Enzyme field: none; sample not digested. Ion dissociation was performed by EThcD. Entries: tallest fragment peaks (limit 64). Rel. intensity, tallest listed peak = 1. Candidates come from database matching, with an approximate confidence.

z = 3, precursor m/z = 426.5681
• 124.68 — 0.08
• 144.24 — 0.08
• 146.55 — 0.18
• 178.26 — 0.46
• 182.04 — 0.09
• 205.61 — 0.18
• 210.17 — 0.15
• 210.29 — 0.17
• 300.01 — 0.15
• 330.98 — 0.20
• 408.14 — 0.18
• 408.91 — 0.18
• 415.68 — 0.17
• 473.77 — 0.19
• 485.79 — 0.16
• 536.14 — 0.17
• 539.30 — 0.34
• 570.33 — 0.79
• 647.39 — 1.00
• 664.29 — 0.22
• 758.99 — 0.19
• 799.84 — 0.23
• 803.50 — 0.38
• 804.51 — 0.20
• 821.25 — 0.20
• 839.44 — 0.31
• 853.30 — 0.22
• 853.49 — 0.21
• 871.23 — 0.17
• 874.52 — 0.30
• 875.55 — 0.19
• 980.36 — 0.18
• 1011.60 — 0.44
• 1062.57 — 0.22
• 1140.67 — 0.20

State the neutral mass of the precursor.
The neutral mass is 1276.682 Da, from (m/z − 1.00728) × 3.

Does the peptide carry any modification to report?
No modification to report.

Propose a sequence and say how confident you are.
TVMGLKRAHQH
Match probability: 99%
Close rivals: none

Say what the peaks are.
y8^2	473.77
y9^2	539.30
c10^2	570.33
c6	647.39
c7	803.50
c8	874.52
c9	1011.60
z9+1	1062.57

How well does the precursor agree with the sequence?
Referenced to the computed m/z of 426.5680, the error is +0.2 ppm.

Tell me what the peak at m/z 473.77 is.
m/z 473.77 corresponds to y8^2, i.e. the last 8 residues (GLKRAHQH), charge 2+.

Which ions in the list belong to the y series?
y8 and y9.

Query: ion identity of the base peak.
What appears at m/z 647.39 is c6, namely the first 6 residues (TVMGLK), charge 1+.